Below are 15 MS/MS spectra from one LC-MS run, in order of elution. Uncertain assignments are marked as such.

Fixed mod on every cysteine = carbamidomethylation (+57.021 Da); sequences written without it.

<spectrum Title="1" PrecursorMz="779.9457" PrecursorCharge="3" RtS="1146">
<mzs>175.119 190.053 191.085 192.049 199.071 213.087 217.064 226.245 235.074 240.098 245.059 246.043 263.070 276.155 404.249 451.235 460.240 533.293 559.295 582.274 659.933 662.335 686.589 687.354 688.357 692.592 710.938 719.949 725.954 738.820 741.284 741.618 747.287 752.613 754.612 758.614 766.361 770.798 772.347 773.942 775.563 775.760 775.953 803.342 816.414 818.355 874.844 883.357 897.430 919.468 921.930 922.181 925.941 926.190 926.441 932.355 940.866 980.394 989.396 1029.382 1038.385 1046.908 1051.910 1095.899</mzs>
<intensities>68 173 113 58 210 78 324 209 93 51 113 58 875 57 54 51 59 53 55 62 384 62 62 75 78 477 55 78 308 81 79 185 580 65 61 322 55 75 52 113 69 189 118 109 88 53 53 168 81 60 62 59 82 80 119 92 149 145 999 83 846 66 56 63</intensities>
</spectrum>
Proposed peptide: M(+15.99)DPDCES(+79.97)EDEDEKEEKEK (99%)
Bond coverage: 8 of 17
Fragment assignments: 199.07: b2-CH4SO, 213.09: internal DP, 235.07: a2, 245.06: b2-H2O, 263.07: b2, 276.16: y2, 404.25: y3, 451.24: y7-H2O^2+, 460.24: y7^2+, 533.29: y4, 582.27: y9^2+, 662.34: y5, 692.59: y16^3+, 738.82: y12-H3PO4^2+, 747.29: p-H3PO4^3+, 758.61: p-CH4SO^3+, 773.94: p-H2O^3+, 803.34: y13-H3PO4^2+, 883.36: y14-H3PO4^2+, 919.47: y7, 940.87: y15-H3PO4^2+, 989.40: y16-H3PO4^2+, 1029.38: y16-H2O^2+, 1038.39: y16^2+, 1046.91: y17-H3PO4^2+, 1095.90: y17^2+

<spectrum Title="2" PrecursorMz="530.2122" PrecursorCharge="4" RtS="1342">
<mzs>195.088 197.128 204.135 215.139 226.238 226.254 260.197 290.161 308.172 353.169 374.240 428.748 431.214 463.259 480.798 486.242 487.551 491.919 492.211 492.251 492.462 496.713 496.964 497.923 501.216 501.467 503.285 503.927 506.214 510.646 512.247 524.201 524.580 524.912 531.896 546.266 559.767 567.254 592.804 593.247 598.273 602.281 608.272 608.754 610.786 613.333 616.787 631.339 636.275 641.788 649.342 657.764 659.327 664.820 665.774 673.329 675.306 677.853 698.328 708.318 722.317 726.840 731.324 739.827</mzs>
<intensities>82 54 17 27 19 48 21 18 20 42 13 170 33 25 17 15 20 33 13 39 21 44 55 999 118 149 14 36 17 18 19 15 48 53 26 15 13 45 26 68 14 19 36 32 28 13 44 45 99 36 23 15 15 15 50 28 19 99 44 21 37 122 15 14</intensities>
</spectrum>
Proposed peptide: EIS(+79.97)DDEEEEEKKDEEGK (90%)
Bond coverage: 6 of 16
Fragment assignments: 204.14: y2, 215.14: a2, 531.90: y13^3+, 546.27: y9^2+, 610.79: y10^2+, 675.31: y11^2+, 739.83: y12^2+

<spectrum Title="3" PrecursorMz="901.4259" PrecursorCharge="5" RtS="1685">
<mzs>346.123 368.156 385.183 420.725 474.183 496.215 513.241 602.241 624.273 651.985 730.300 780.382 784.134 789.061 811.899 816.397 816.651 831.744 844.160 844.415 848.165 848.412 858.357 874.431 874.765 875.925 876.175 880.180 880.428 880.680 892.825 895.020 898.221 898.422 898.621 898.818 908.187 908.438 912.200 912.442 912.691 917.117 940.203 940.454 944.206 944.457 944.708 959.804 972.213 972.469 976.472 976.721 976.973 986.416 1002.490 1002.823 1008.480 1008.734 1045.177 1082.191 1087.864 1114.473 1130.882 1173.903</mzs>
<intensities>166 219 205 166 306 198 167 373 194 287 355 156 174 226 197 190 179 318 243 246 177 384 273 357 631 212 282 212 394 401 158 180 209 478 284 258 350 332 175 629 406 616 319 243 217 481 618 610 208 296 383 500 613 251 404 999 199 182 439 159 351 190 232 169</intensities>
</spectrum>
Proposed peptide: SEEQQQQQQQQQQQQQQQQRPPPSSTSSSVADNNRPPSR (90%)
Bond coverage: 17 of 38
Fragment assignments: 346.12: b3, 385.18: internal QQQ, 420.73: y7^2+, 474.18: b4, 513.24: internal QQQQ, 602.24: b5, 730.30: b6, 789.06: y22^3+, 831.74: y23^3+, 858.36: b7, 874.43: y24^3+, 874.77: y24^3+ 13C, 917.12: y25^3+, 959.80: y26^3+, 976.97: y19^2+, 986.42: b8, 1002.49: y27^3+, 1002.82: y27^3+ 13C, 1045.18: y28^3+, 1087.86: y29^3+, 1114.47: b9

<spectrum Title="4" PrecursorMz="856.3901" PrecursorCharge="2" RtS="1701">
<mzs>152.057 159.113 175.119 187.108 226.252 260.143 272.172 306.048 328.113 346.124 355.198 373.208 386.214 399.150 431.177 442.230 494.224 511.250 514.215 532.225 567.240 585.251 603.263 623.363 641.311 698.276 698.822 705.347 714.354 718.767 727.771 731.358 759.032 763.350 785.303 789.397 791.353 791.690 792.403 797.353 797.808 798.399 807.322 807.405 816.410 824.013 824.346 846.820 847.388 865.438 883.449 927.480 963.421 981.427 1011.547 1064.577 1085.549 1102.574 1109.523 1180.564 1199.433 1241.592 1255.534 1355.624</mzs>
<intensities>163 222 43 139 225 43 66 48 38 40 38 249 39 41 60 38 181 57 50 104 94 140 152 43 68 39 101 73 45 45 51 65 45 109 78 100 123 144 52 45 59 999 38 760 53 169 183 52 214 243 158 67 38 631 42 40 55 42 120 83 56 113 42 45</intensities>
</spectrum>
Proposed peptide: SVEDTAKPVSASS(+79.97)PEK (95%)
Bond coverage: 10 of 15
Fragment assignments: 159.11: a2, 187.11: b2, 328.11: internal EDT-H2O, 346.12: internal EDT, 355.20: y3-H2O, 373.21: y3, 431.18: b4, 442.23: y4-H3PO4, 514.22: b5-H2O, 532.23: b5, 585.25: b6-H2O, 603.26: b6, 641.31: y12^2+, 698.28: y6, 698.82: y13^2+, 714.35: y14-H3PO4^2+, 731.36: b7, 763.35: y14^2+, 785.30: y7, 807.41: p-H3PO4^2+, 847.39: p-H2O^2+, 883.45: y9-H3PO4, 927.48: b9, 963.42: y9-H2O, 981.43: y9, 1011.55: y10-H3PO4, 1085.55: b11, 1109.52: y10, 1180.56: y11, 1241.59: b13-H3PO4

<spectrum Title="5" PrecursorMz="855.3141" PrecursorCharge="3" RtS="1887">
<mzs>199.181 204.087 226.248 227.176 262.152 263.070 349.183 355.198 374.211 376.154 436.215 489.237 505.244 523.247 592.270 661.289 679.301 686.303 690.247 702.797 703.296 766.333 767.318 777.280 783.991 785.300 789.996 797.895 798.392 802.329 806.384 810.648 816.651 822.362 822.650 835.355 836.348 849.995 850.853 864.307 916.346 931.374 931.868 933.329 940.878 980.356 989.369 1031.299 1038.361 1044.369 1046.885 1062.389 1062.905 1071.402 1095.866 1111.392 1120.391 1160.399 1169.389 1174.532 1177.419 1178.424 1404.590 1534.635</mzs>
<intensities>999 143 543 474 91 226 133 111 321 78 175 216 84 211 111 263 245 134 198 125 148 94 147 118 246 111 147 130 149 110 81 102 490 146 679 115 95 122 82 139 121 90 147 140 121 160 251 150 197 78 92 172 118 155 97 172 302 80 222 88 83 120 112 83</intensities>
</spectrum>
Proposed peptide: IIM(+15.99)DPEKSEDDDES(+79.97)SSS(+79.97)SSSSR (80%) / IIM(+15.99)DPEKSEDDDES(+79.97)SSSS(+79.97)SSSR (15%)
Same sequence; the site is what is uncertain.
Fragment assignments (top candidate): 199.18: a2, 227.18: b2, 262.15: y2, 263.07: internal M(+15.99)D, 349.18: y3, 355.20: internal PEK, 374.21: b3, 376.15: internal IM(+15.99)D, 436.22: y4, 489.24: b4, 523.25: y5, 592.27: y6-H3PO4, 679.30: y7-H3PO4, 686.30: internal PEKSED, 690.25: y6, 702.80: b12^2+, 703.30: b12^2+ 13C, 766.33: y8-H3PO4, 767.32: b13^2+, 777.28: y7, 822.65: p-H3PO4^3+, 864.31: y8, 933.33: y9-H3PO4, 989.37: y18-H3PO4^2+, 1031.30: y9, 1038.36: y18^2+, 1046.89: y19-H3PO4^2+, 1095.87: y19^2+, 1120.39: y20-H3PO4^2+, 1169.39: y20^2+, 1174.53: b10, 1404.59: b12

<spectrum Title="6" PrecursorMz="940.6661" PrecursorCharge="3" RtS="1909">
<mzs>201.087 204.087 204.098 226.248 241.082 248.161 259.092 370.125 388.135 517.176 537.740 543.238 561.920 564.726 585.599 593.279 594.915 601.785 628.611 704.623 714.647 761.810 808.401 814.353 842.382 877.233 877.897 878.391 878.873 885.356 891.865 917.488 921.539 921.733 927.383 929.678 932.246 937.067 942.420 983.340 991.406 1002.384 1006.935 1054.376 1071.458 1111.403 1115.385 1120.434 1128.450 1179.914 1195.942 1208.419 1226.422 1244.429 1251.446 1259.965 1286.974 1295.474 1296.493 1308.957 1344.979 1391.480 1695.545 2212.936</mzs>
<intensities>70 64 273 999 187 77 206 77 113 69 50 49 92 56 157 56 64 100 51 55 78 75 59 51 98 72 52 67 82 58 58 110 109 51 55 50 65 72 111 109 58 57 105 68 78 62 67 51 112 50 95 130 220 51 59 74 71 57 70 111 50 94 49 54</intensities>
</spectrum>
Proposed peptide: EKEES(+79.97)NGEAGDPNM(+15.99)EEEEEEEEAN (85%) / something else (15%)
Bond coverage: 8 of 23
Fragment assignments: 204.10: y2, 370.13: internal EEE-H2O, 388.14: internal EEE, 517.18: internal EEEE, 564.73: b11-H3PO4^2+, 885.36: b8-H3PO4, 983.34: b8, 1054.38: b9, 1111.40: b10, 1115.39: b19^2+, 1128.45: b11-H3PO4, 1179.91: b20^2+, 1208.42: b11-H2O, 1226.42: b11, 1244.43: b21^2+, 1259.97: b22-H3PO4^2+, 1295.47: b23-H3PO4^2+, 1308.96: b22^2+

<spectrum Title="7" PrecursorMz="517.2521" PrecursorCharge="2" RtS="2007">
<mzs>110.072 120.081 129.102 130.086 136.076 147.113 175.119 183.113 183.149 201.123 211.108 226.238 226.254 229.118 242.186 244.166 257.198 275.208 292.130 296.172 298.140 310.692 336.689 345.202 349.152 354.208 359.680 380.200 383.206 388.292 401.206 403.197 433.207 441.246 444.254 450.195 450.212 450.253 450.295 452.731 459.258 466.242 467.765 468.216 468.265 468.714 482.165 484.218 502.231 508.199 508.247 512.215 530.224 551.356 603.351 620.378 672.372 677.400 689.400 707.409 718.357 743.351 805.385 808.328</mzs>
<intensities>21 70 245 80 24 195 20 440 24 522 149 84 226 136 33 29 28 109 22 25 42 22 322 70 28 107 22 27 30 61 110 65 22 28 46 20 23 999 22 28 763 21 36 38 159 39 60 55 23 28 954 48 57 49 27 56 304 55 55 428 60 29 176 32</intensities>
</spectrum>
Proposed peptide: EVSS(+79.97)YLKK (99%)
Bond coverage: 7 of 7
Fragment assignments: 129.10: y1-H2O, 130.09: y1-NH3, 136.08: immonium Y, 147.11: y1, 201.12: a2, 211.11: b2-H2O, 229.12: b2, 242.19: internal LK, 257.20: y2-H2O, 275.21: y2, 298.14: b3-H2O, 310.69: y5-H3PO4^2+, 354.21: y6-H3PO4^2+, 359.68: y5^2+, 388.29: y3, 403.20: y6^2+, 452.73: y7^2+, 468.27: p-H3PO4^2+, 508.25: p-H2O^2+, 551.36: y4, 620.38: y5-H3PO4, 707.41: y6-H3PO4, 718.36: y5, 805.39: y6

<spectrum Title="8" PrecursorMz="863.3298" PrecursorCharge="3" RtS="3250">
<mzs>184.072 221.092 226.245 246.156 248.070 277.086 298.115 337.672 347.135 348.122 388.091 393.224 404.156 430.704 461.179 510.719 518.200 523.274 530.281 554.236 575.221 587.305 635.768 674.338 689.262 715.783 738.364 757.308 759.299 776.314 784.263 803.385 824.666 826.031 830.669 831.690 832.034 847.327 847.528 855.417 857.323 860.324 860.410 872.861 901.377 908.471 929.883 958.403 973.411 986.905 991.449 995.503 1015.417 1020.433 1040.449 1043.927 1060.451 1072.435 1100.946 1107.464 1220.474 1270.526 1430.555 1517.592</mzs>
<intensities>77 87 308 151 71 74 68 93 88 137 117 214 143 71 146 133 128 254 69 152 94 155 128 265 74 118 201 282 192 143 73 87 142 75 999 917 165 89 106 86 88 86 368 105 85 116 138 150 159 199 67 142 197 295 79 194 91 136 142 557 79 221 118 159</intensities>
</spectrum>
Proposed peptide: YGS(+79.97)GGGGGGGGGGLSCYSCGESGHFAR (99%)
Bond coverage: 22 of 26
Fragment assignments: 221.09: b2, 246.16: y2, 248.07: internal SC, 337.67: y6^2+, 347.14: b4-H3PO4, 388.09: b3, 393.22: y3, 404.16: b5-H3PO4, 430.70: y8^2+, 461.18: b6-H3PO4, 510.72: y9^2+, 518.20: b7-H3PO4, 530.28: y4, 554.24: y10^2+, 575.22: b8-H3PO4, 587.31: y5, 635.77: y11^2+, 674.34: y6, 689.26: b10-H3PO4, 715.78: y12^2+, 759.30: y13^2+, 803.39: y7, 830.67: p-H3PO4^3+, 857.32: p-H2O^3+, 860.32: b13-H3PO4, 872.86: y16^2+, 901.38: y17^2+, 929.88: y18^2+, 958.40: y19^2+, 973.41: b14-H3PO4, 986.91: y20^2+, 1015.42: y21^2+, 1020.43: y9, 1043.93: y22^2+, 1060.45: b15-H3PO4, 1072.44: y23^2+, 1100.95: y24^2+, 1107.46: y10, 1220.47: b16-H3PO4, 1270.53: y11, 1430.56: y12, 1517.59: y13

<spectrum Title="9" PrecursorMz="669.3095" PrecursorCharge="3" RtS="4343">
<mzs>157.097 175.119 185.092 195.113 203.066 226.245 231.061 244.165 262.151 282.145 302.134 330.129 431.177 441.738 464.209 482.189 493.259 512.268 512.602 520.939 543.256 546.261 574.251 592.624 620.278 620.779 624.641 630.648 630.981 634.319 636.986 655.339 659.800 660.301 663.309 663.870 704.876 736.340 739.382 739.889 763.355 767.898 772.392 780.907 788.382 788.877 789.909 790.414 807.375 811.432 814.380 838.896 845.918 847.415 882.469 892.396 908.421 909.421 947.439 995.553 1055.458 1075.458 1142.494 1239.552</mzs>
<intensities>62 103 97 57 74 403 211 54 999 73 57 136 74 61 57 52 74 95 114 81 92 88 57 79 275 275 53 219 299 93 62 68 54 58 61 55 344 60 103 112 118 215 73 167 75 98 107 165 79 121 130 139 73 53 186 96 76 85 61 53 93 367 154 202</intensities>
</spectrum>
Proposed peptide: DDVTS(+79.97)PGGTTIAGVHELEK (45%) / DDVTS(+79.97)PGGTTIAGVHEIEK (45%)
Mass alone cannot separate the I and L versions.
Fragment assignments (top candidate): 203.07: a2, 231.06: b2, 302.13: a3, 330.13: b3, 431.18: b4, 441.74: y8^2+, 592.62: y17^3+, 655.34: y5, 663.31: p-H2O^3+, 704.88: y14^2+, 739.38: y15-H3PO4^2+, 739.89: y15-H3PO4^2+ 13C, 788.38: y15^2+, 788.88: y15^2+ 13C, 789.91: y16-H3PO4^2+, 790.41: y16-H3PO4^2+ 13C, 811.43: y7, 838.90: y16^2+, 882.47: y8, 995.55: y9

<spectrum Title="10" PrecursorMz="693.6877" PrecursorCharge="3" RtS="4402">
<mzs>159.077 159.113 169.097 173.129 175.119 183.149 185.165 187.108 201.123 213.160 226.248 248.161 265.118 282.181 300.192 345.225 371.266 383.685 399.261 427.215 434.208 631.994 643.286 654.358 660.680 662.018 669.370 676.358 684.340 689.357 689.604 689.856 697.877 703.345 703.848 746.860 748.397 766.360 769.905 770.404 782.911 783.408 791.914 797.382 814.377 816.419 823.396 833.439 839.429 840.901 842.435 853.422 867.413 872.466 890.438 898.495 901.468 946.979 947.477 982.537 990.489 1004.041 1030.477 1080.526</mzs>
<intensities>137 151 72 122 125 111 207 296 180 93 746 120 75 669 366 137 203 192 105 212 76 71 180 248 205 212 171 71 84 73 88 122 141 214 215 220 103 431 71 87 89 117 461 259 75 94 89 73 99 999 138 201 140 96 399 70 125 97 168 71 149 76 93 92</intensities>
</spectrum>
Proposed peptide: VSLVSTSPIDGQKPGTS(+79.97)GLR (70%) / VSLVSTSPIDGQKPGT(+79.97)SGLR (30%)
Same sequence; the site is what is uncertain.
Fragment assignments (top candidate): 159.08: internal GT, 159.11: a2, 169.10: b2-H2O, 173.13: internal SL-CO, 175.12: y1, 185.17: internal LV-CO, 187.11: b2, 201.12: internal SL, 213.16: internal LV, 282.18: b3-H2O, 300.19: b3, 345.23: y3, 371.27: a4, 399.26: b4, 654.36: y13-H3PO4^2+, 669.37: y7-H3PO4, 697.88: y14-H3PO4^2+, 703.35: y13^2+, 703.85: y13^2+ 13C, 746.86: y14^2+, 748.40: y15-H3PO4^2+, 791.91: y16-H3PO4^2+, 797.38: y15^2+, 840.90: y16^2+, 890.44: y17^2+, 946.98: y18^2+, 947.48: y18^2+ 13C, 982.54: y10-H3PO4, 990.49: y19^2+, 1080.53: y10

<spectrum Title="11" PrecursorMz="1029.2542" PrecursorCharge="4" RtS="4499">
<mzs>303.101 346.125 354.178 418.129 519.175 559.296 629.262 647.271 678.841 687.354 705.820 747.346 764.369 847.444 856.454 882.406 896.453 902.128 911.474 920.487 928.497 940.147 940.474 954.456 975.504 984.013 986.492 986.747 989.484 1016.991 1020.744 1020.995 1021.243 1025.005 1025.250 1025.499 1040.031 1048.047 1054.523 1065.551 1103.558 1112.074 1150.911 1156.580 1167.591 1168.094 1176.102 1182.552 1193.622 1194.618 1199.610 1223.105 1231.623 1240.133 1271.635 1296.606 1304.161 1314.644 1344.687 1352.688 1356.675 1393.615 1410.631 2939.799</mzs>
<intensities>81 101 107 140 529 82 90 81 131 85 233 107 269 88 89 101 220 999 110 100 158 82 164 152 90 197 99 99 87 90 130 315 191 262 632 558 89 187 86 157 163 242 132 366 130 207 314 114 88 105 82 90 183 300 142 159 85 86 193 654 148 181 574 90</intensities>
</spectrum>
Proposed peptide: (+42.01)-MEDTKPPLGGNNNPQQQQQQQQLLYQHQLQQQQR (99%)
Bond coverage: 20 of 33
Fragment assignments: 303.10: b2, 346.13: internal EDT, 354.18: internal PQQ, 418.13: b3, 519.18: b4, 559.30: y4, 629.26: b5-H2O, 647.27: b5, 678.84: y10^2+, 687.35: y5, 705.82: b13^2+, 847.44: y13-NH3^2+, 882.41: b16^2+, 902.13: y21^3+, 911.47: y7-NH3, 928.50: y7, 940.15: y22^3+, 940.47: y22^3+ 13C, 954.46: b8, 975.50: y15-NH3^2+, 984.01: y15^2+, 1025.01: p-NH3^4+, 1025.25: p-NH3^4+ 13C, 1025.50: p-NH3^4+ 13C2, 1048.05: y16^2+, 1065.55: y8, 1103.56: y17-NH3^2+, 1112.07: y17^2+, 1156.58: y29^3+, 1167.59: y18-NH3^2+, 1168.09: y18-NH3^2+ 13C, 1176.10: y18^2+, 1182.55: b11, 1193.62: y9, 1194.62: y9 13C, 1231.62: y19-NH3^2+, 1240.13: y19^2+, 1304.16: y20^2+, 1352.69: y21^2+, 1356.68: y10, 1393.62: b13-NH3, 1410.63: b13

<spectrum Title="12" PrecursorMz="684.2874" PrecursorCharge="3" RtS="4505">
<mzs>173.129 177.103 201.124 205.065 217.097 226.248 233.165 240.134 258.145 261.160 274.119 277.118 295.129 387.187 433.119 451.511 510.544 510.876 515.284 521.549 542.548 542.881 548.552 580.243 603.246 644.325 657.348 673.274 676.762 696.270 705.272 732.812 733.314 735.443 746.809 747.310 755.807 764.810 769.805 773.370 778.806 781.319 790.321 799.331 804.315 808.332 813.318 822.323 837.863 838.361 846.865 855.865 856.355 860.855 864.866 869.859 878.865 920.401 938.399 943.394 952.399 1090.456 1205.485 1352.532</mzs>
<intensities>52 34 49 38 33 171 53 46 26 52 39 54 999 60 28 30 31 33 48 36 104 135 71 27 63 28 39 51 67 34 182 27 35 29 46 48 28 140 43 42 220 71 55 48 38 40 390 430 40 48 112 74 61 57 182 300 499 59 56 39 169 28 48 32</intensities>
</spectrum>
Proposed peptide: KEEKEESDDDM(+15.99)GFSLFE (99%)
Bond coverage: 13 of 16
Fragment assignments: 173.13: internal SL-CO, 201.12: internal SL, 205.07: internal M(+15.99)G, 233.17: internal LF-CO, 240.13: b2-H2O, 258.15: b2, 261.16: internal LF, 277.12: y2-H2O, 295.13: y2, 387.19: b3, 433.12: internal SDDD, 515.28: b4, 603.25: b10^2+, 644.33: b5, 676.76: b11^2+, 696.27: b12-H2O^2+, 705.27: b12^2+, 769.81: b13-H2O^2+, 773.37: b6, 778.81: b13^2+, 813.32: b14-H2O^2+, 822.32: b14^2+, 869.86: b15-H2O^2+, 878.87: b15^2+, 943.39: y8-H2O, 952.40: b16^2+, 1090.46: b9, 1205.49: b10

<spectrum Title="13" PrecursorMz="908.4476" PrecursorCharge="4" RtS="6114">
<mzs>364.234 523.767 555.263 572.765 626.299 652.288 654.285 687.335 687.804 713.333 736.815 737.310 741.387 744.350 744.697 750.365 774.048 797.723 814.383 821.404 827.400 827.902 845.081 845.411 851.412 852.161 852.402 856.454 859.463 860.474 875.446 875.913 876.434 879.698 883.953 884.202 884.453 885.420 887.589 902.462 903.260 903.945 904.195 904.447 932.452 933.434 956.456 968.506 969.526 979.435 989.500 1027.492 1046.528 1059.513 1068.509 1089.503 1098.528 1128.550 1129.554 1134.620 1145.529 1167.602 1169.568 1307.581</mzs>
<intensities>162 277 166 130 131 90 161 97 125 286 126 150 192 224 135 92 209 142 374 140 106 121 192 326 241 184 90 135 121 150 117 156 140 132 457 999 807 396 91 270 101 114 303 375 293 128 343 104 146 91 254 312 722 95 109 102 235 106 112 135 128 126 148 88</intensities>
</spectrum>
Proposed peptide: LLHTFENIS(+79.97)SESSKPAINSIAAAAAAAATSAGHADR (35%) / LLHTFENISS(+79.97)ESSKPAINSIAAAAAAAATSAGHADR (25%) / LLHTFENISSES(+79.97)SKPAINSIAAAAAAAATSAGHADR (15%) / LLHTFENISSESS(+79.97)KPAINSIAAAAAAAATSAGHADR (15%)
Same sequence; the site is what is uncertain.
Fragment assignments (top candidate): 364.23: b3, 555.26: y5, 626.30: y6, 713.33: y7, 741.39: b6, 750.37: b20^3+, 774.05: b21^3+, 797.72: b22^3+, 814.38: y8, 821.40: b23^3+, 845.08: b24^3+, 845.41: b24^3+ 13C, 875.91: b15^2+, 883.95: p-H3PO4^4+, 884.20: p-H3PO4^4+ 13C, 884.45: p-H3PO4^4+ 13C2, 885.42: y9, 903.95: p-H2O^4+, 904.20: p-NH3^4+, 904.45: p-NH3^4+ 13C, 956.46: y10, 989.50: y22^2+, 1027.49: y11, 1059.51: b19-H2O^2+, 1068.51: b19^2+, 1098.53: y12, 1169.57: y13

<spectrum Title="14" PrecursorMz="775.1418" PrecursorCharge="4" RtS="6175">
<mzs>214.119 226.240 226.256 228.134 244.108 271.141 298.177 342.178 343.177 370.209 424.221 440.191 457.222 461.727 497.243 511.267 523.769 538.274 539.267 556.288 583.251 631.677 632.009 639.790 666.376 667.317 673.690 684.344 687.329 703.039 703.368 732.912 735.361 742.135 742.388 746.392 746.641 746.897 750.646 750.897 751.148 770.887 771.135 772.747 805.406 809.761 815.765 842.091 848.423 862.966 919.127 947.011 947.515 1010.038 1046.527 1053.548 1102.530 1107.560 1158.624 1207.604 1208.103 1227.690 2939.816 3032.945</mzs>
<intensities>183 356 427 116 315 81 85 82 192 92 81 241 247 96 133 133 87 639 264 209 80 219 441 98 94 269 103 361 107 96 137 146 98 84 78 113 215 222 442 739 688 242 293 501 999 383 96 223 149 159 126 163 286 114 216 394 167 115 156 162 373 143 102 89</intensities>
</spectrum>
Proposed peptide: WGVNVQPLSGS(+79.97)PANFHVYTALLKPHER (95%)
Bond coverage: 10 of 26
Fragment assignments: 214.12: internal VN, 228.13: internal VQ, 244.11: b2, 271.14: internal GVN, 298.18: internal PLS, 342.18: internal NVQ, 343.18: b3, 370.21: internal GVNV, 440.19: b4-NH3, 457.22: b4, 538.27: y4, 539.27: b5-NH3, 556.29: b5, 631.68: y16^3+, 632.01: y16^3+ 13C, 667.32: b6-NH3, 684.34: b6, 735.36: y19^3+, 750.65: p-H3PO4^4+, 750.90: p-H3PO4^4+ 13C, 751.15: p-H3PO4^4+ 13C2, 770.89: p-NH3^4+, 771.14: p-NH3^4+ 13C, 805.41: y21^3+, 862.97: y14^2+, 919.13: y24^3+, 947.01: y16^2+, 947.52: y16^2+ 13C, 1010.04: y18-H3PO4^2+, 1053.55: y19-H3PO4^2+, 1102.53: y19^2+, 1107.56: b11-H3PO4, 1158.62: y21-H3PO4^2+, 1207.60: y21^2+, 1208.10: y21^2+ 13C, 1227.69: y10

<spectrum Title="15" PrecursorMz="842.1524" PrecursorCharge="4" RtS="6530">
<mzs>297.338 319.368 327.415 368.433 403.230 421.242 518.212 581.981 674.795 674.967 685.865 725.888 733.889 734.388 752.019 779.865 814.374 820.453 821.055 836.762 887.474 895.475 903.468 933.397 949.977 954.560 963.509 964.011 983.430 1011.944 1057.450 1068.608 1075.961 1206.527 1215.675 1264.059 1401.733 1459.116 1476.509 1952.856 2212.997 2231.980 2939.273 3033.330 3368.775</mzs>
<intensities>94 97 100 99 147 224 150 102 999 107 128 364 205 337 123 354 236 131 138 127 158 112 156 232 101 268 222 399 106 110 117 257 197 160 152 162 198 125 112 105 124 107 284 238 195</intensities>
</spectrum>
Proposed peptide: KM(+15.99)DNCKPCGGAIPLCM(+15.99)VGEFNLPLDIIDR (90%)
Bond coverage: 9 of 28
Fragment assignments: 403.23: y3, 421.24: y7^2+, 518.21: internal PLCM(+15.99), 674.80: b12^2+, 779.87: b14^2+, 933.40: b16^2+, 954.56: y8, 1068.61: y9, 1075.96: b19^2+, 1206.53: b21^2+, 1215.68: y10, 1401.73: y12

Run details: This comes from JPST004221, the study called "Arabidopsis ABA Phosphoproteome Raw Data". Sample: Arabidopsis thaliana. Sample details: strain: Col-0; genotype: wild type; material: shoot; treatment: abscisic acid (ABA); dose: 50 µM; time: 90 min; extract: phosphopeptide enrichment (HAMMOC). The proteins underwent trypsin digestion. Acquired on Q Exactive with HCD.